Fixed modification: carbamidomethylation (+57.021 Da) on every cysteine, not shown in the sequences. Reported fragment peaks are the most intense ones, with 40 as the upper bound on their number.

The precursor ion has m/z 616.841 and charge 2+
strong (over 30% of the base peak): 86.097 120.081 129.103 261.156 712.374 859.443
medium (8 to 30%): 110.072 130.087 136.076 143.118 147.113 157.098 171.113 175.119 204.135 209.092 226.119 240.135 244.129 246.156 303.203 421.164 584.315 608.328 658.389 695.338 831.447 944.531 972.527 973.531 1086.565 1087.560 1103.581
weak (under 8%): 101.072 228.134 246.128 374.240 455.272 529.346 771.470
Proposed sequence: RQGLEQFLNK, 99%
Modifications: none; Chemical formula: C54H89N17O16; Calculated mass: 1231.6673 Da; Intensity explained: 76%; Cleavages seen: 6 of 9; Protein match: Sorting nexin 3 (snx3, A0A8P4GB98); Organism: Dicentrarchus labrax; Order not shown by the fragments: R1-L4
Peak annotations: 147.113 is y1, 261.156 is y2, 374.240 is y3, 455.272 is b4, 584.315 is b5, 712.374 is b6, 859.443 is b7, 972.527 is b8, 1086.565 is b9, 129.103 is y1-H2O, 130.087 is y1-NH3, 244.129 is y2-NH3, 831.447 is a7, 944.531 is a8, 608.328 is parent-NH3 2+, 143.118 is int. GL-CO, 171.113 is int. GL, 228.134 is int. LN, 86.097 is imm(L/I), 101.072 is imm(Q), 120.081 is imm(F), 973.531 is b8 isotope, 1087.560 is b9 isotope

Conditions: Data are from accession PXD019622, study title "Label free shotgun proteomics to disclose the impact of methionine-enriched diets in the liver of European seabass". Species of origin: Dicentrarchus labrax. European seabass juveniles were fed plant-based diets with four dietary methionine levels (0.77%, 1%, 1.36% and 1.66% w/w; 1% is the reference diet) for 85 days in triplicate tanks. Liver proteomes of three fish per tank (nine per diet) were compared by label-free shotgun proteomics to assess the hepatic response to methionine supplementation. Experimental condition: material: liver; time: 85 days of feeding. Protease for the digest: trypsin. MS instrument: Q Exactive.